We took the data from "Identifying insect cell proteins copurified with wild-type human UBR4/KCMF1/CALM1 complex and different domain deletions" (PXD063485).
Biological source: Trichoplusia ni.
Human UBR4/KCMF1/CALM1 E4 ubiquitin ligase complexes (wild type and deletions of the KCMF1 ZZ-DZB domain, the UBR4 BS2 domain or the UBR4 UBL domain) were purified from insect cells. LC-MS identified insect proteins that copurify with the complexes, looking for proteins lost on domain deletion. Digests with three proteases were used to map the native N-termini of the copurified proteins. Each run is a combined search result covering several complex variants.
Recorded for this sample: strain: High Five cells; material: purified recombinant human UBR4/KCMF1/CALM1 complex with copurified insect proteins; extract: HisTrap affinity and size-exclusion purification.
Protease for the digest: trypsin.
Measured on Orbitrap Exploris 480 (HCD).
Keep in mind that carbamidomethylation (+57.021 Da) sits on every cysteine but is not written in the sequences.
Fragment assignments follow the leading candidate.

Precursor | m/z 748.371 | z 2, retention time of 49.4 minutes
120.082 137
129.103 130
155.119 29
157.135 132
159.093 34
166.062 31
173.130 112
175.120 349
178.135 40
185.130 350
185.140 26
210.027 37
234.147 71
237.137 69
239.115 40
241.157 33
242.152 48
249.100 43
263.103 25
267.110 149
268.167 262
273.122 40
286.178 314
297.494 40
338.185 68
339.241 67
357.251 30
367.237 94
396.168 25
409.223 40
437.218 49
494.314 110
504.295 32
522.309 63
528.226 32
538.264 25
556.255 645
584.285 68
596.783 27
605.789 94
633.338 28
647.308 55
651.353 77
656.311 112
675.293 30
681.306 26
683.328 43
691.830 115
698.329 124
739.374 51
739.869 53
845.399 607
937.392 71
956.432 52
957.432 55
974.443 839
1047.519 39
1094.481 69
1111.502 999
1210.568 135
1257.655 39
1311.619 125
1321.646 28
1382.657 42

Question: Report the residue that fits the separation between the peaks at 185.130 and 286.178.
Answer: The two peaks differ by 101.048; this matches threonine (T), residue mass 101.048.

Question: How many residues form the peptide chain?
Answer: Length: 12 residues.

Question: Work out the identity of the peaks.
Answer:
175.120 y1
437.218 y3
584.285 y4
698.329 y5
845.399 y6
974.443 y7
1111.502 y8
556.255 y8++
1210.568 y9
605.789 y9++
1311.619 y10
656.311 y10++
1382.657 y11
691.830 y11++
185.130 b2
286.178 b3
522.309 b5
651.353 b6
273.122 y2-NH3
681.306 y5-NH3
956.432 y7-H2O
1094.481 y8-NH3
596.783 y9-H2O++
647.308 y10-H2O++
268.167 b3-H2O
367.237 b4-H2O
504.295 b5-H2O
633.338 b6-H2O
157.135 a2
494.314 a5
739.374 precursor-H2O++
237.137 internal-VH
239.115 internal-HE-CO
249.100 internal-HE-H2O
263.103 internal-FD
267.110 internal-HE
338.185 internal-TVH
409.223 internal-ATVH
528.226 internal-HEFN
120.082 Imm-F
957.432 y7-H2O 13C

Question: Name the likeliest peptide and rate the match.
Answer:
1. LATVHEFNFFDR (prob. 0.99)

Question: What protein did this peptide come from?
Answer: Paired amphipathic helix protein Sin3b (LOC113504319, A0A7E5WQC9), residues 545 to 556 (not unique: other genes encoding it, 1).

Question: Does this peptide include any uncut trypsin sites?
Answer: There are none.

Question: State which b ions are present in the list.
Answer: b2, b3, b5 and b6.